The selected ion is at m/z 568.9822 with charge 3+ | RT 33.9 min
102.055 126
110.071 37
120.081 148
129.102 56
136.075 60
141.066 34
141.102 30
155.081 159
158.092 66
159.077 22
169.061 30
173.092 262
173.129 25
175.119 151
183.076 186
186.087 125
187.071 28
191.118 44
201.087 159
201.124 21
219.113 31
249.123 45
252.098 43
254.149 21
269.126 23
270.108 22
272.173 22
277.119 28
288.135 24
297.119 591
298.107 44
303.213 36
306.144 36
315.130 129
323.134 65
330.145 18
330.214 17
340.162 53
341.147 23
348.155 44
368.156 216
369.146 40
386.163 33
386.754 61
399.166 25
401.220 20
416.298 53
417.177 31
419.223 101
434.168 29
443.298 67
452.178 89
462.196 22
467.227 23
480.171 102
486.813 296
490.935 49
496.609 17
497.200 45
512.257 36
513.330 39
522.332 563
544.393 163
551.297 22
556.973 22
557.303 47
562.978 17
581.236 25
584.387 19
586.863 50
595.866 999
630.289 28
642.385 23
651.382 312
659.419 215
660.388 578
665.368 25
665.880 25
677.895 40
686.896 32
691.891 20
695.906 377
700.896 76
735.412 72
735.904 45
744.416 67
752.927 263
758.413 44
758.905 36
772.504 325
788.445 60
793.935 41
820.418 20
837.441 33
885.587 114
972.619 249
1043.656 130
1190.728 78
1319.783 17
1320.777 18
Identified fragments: y1+ (175.119) | y2+ (303.213) | y3+ (416.298) | y4+ (544.393) | y5+ (659.419) | y5++ (330.214) | y6+ (772.504) | y6++ (386.754) | y7+ (885.587) | y7++ (443.298) | y8+ (972.619) | y8++ (486.813) | y9+ (1043.656) | y9++ (522.332) | y10+ (1190.728) | y10++ (595.866) | y11++ (660.388) | y12++ (695.906) | y13++ (752.927) | y14++ (788.445) | b2+ (201.087) | b3+ (315.130) | b4+ (386.163) | y1-NH3+ (158.092) | y9-H2O++ (513.330) | y10-H2O++ (586.863) | y11-H2O++ (651.382) | y12-H2O++ (686.896) | y13-NH3++ (744.416) | b2-H2O+ (183.076) | b3-H2O+ (297.119) | b3-NH3+ (298.107) | b4-H2O+ (368.156) | b5-H2O+ (497.200) | a1+ (102.055) | a2+ (173.092) | parent-H2O+++ (562.978) | internal-AS-H2O (141.066) | internal-AS (159.077) | internal-SI-CO (173.129) | internal-AN (186.087) | internal-FA-CO (191.118) | internal-SI (201.124) | internal-FA (219.113) | internal-EF-CO (249.123) | internal-EF (277.119) | internal-FAS-H2O (288.135) | internal-FAS (306.144) | internal-AEF-H2O (330.145) | internal-AEF (348.155) | internal-NAEF (462.196) | Imm-F (120.081)
Call: EANAEFASILDKLKR
Reliability: secure
Modified residues: none
Formula: C75H125N21O24
Share of listed intensity explained: 80%
Protein match: 3-deoxy-D-manno-octulosonic acid transferase (Amuc_0474, B2UNU2)
Position in protein: 224-238
Taxon: Akkermansia muciniphila
Stretches of unproven order: none

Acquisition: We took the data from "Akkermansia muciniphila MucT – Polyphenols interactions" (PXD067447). Derived from Akkermansia muciniphila ATCC BAA-835. The sample: strain: MucT (ATCC BAA-835); material: cells; medium: basal medium; treatment: vehicle control; time: 21 h. Proteins were proteolysed with trypsin. Fragment spectra were generated by HCD and measured on Orbitrap Exploris 480.